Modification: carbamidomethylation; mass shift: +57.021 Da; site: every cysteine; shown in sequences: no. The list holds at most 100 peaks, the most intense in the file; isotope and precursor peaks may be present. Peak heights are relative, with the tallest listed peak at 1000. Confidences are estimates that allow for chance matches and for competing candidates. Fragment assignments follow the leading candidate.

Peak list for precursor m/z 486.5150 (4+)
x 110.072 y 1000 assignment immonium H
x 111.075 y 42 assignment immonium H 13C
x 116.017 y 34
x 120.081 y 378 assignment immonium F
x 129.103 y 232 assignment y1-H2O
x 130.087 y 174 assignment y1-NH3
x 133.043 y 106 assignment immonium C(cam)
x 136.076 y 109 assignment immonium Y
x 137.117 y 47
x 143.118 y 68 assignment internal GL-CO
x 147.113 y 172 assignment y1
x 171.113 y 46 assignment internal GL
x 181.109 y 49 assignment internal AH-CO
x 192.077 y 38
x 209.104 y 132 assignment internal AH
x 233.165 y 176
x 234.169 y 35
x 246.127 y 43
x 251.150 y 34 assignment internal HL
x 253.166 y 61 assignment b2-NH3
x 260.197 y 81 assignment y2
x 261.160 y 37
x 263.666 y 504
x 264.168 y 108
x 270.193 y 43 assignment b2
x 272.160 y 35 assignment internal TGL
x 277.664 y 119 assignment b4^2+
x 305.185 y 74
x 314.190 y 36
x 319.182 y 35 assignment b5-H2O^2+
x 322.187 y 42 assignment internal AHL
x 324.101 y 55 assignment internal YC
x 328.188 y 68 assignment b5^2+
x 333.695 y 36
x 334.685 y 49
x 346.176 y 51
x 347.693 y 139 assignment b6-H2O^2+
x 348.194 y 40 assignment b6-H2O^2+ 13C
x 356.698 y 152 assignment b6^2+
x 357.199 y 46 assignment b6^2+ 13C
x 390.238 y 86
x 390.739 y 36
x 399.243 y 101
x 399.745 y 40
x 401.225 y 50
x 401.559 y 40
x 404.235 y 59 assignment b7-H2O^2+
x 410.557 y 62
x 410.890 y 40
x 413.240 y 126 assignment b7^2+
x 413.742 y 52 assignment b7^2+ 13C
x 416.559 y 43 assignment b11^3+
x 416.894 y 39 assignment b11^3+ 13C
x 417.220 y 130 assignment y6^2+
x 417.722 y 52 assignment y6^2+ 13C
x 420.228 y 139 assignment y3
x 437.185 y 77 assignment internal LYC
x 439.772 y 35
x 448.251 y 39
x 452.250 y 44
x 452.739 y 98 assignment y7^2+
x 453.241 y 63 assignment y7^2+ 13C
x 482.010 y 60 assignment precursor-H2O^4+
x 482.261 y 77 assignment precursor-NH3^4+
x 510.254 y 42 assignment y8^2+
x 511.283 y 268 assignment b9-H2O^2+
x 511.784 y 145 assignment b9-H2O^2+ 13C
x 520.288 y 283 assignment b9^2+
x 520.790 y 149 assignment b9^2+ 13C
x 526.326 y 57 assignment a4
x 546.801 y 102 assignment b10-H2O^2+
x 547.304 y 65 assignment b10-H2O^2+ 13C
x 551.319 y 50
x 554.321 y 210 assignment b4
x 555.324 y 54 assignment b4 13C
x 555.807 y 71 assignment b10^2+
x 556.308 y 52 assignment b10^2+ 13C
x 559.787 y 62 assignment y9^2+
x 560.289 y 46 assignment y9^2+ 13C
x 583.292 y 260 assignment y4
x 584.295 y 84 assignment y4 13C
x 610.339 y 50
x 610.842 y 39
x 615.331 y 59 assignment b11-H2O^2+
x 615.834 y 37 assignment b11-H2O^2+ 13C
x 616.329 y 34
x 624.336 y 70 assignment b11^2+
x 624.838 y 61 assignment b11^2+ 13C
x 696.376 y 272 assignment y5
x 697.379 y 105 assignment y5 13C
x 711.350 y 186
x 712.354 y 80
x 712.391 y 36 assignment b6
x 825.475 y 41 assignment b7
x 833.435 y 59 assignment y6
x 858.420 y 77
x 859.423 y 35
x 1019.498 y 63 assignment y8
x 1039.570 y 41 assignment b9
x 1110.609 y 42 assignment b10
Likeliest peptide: IRFHTGLVDAHLYCLK, probability 99%
Mods: only the fixed ones | Cleavages seen: 13 of 15 | Neutral mass: 1942.031 Da | Order not shown by the fragments: I1-R2, F3-H4

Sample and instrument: Sample organism: Homo sapiens. The sample: strain: HEK293; material: cells; method: SILAC labelling; fraction: 12. The protease used was trypsin. Dissociation method: HCD.